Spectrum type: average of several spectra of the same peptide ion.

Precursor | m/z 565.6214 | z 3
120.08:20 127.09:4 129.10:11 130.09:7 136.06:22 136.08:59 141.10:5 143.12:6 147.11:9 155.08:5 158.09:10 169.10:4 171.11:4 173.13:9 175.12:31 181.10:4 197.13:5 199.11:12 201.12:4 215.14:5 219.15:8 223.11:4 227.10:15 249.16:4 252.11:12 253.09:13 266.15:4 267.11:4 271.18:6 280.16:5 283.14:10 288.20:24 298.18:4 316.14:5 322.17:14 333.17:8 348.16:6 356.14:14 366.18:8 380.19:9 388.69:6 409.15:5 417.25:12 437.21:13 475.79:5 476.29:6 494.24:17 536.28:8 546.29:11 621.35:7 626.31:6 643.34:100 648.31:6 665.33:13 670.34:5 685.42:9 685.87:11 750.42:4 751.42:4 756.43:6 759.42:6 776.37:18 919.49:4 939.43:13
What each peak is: 643.34 y(5); 136.08 immonium Y; 175.12 y(1); 288.20 y(2); 776.37 b(7); 494.24 b(4); 227.10 int. PQ[+0.9840]; 322.17 y(5)++; 356.14 int. PQ[+0.9840]E; 939.43 b(8); 252.11 int. HN; 199.11 int. PQ[+0.9840]-CO; 417.25 y(3); 546.29 y(4); 283.14 int. PGQ; 158.09 y(1)-NH3; 380.19 b(3); 756.43 y(6); 388.69 b(7)++; 626.31 y(5)-NH3; 648.31 b(6); 271.18 y(2)-NH3; 215.14 a(2); 155.08 int. PG; 316.14 b(6)-NH3++; 127.09 int. PG-CO; 919.49 y(7); 267.11 int. EH
Peptide: LEHNPGQYIPQ[+0.9840]ELR (prob. 99%)
Modifications: deamidation on Q11
Molecular formula: C75H115N21O24
Bonds covered: 10 of 13
Protein match: Fumarate hydratase class I, anaerobic (fumB, P14407)
Taxon: Escherichia coli
Residues the ladder does not order: L1-H3, P5-G6

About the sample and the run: The sample derives from Escherichia coli. Tandem mass spectra were obtained by HCD.